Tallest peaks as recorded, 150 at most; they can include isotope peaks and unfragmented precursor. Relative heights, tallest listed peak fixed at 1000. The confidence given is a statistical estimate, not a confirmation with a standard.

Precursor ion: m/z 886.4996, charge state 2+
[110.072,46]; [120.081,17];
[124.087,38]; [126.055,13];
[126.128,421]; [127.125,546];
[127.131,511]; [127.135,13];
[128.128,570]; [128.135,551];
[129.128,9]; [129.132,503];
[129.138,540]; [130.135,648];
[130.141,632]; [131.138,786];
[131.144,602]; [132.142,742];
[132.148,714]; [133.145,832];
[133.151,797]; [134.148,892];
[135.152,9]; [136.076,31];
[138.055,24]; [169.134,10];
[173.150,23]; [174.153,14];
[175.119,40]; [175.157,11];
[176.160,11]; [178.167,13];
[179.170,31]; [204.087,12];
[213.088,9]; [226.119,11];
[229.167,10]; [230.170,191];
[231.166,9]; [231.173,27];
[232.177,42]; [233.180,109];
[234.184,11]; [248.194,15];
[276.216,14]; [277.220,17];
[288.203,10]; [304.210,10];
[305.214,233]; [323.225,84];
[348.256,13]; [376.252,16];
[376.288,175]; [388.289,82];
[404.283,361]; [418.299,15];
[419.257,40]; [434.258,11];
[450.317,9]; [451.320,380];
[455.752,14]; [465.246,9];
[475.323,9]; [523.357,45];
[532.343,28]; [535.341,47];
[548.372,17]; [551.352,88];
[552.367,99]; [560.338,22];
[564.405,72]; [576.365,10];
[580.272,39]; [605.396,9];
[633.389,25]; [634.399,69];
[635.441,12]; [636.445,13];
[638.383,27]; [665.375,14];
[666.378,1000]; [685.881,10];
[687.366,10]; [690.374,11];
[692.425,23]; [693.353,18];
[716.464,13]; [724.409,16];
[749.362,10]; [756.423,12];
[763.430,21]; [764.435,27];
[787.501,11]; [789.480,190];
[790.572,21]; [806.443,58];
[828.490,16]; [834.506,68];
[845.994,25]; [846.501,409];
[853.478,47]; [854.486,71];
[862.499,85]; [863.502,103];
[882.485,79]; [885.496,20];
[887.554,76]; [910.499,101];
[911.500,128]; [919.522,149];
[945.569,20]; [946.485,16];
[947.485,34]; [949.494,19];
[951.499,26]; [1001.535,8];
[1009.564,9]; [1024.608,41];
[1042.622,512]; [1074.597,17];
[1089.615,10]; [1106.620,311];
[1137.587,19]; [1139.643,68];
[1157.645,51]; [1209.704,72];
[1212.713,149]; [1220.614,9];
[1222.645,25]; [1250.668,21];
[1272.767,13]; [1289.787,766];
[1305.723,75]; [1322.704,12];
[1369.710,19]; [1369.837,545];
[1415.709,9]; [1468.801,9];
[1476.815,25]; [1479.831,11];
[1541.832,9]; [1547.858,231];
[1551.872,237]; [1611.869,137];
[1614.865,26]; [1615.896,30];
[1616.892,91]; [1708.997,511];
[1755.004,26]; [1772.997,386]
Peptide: (tmtpro)-VFDPVGPGM(ox)TK(tmtpro)
Confidence: 0.99
Competing matches: nothing close
Modifications: a TMTpro tag on the N-terminus, oxidation on M9 and a TMTpro tag on K11; Molecular formula: C68[13C]14H132N14[15N]4O22S; Theoretical neutral mass: 1770.9835 Da; Share of listed intensity explained: 72%; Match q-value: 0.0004; From protein: RNA helicase (DHX9, A0A9F2MYJ5); Protein positions: 318-328; Species: Python bivittatus; Measured neutral mass: 1770.985 Da
Assignments: 120.08 = imm F; 126.13 = reporter; 127.13 = reporter; 127.13 = reporter; 127.14 = reporter; 128.13 = reporter; 128.14 = reporter; 129.13 = reporter; 129.13 = reporter; 129.14 = reporter; 130.14 = reporter; 130.14 = reporter; 131.14 = reporter; 131.14 = reporter; 132.14 = reporter; 132.15 = reporter; 133.15 = reporter; 133.15 = reporter; 134.15 = reporter; 135.15 = reporter; 305.21 = intact tag; 376.29 = a1; 404.28 = b1; 451.32 = y1; 455.75 = y6 2+; 523.36 = a2; 535.34 = y2-NH3; 551.35 = b2; 552.37 = y2; 638.38 = a3; 666.38 = b3; 692.43 = y4-CH4SO; 756.42 = y4; 763.43 = b4; 789.48 = y5-CH4SO; 834.51 = a5; 846.50 = y6-CH4SO; 853.48 = y5; 862.50 = b5; 910.50 = y6; 919.52 = b6; 945.57 = y7-CH4SO; 1009.56 = y7; 1042.62 = y8-CH4SO; 1106.62 = y8; 1157.65 = y9-CH4SO

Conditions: The sample originates from Python bivittatus. Recorded for this sample: material: heart ventricle tissue; mixed: pooled feeding timepoints (TMT multiplex). The protease used was trypsin. Instrument of acquisition: Q Exactive HF-X. Fragment peaks have been charge-reduced to 1+ wherever their charge could be determined.